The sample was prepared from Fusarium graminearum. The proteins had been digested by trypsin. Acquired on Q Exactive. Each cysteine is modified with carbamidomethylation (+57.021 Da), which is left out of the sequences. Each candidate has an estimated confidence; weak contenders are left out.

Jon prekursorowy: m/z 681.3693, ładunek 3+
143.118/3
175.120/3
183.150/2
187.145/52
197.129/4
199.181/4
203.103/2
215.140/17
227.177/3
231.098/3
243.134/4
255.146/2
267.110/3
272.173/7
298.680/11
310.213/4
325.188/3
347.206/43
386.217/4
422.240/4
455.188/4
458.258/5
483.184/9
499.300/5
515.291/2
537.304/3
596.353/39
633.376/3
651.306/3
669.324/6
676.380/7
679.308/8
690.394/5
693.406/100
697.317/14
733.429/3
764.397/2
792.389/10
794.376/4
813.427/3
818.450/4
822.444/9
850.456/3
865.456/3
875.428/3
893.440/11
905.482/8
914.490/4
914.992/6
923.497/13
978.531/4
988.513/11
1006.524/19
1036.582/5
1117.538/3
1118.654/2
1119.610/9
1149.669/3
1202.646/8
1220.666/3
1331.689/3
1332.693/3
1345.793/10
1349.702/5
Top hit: TLSEEHPVLLTEPPLNPR [99%]
PTMs: none
Intensity explained: 88%
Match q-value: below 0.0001
Neutral mass: 2041.086 Da
Order taken from the database: T1-L2, S3-H6
Ions assigned:
y1	175.120
a2	187.145
b2-18	197.129
internal-LL-28	199.181
internal-TE-28	203.103
b2	215.140
internal-LL	227.177
internal-TE	231.098
y2-17	255.146
internal-EH	267.110
y2	272.173
y5^2+	298.680
internal-PVL	310.213
internal-PLN	325.188
y6^2+	347.206
y3	386.217
internal-PPLN	422.240
internal-SEEH	483.184
y4	499.300
y5	596.353
a6	669.324
y6-17	676.380
b6-18	679.308
y6	693.406
b6	697.317
b7	794.376
y7	822.444
b8-18	875.428
b8	893.440
y8-18	905.482
y16^2+	914.490
y16^2+ 13C	914.992
y8	923.497
a9	978.531
b9-18	988.513
b9	1006.524
y9	1036.582
b10	1119.610
y10	1149.669
b11-18	1202.646
b11	1220.666
b12-18	1331.689
b12-18 13C	1332.693
y12	1345.793
b12	1349.702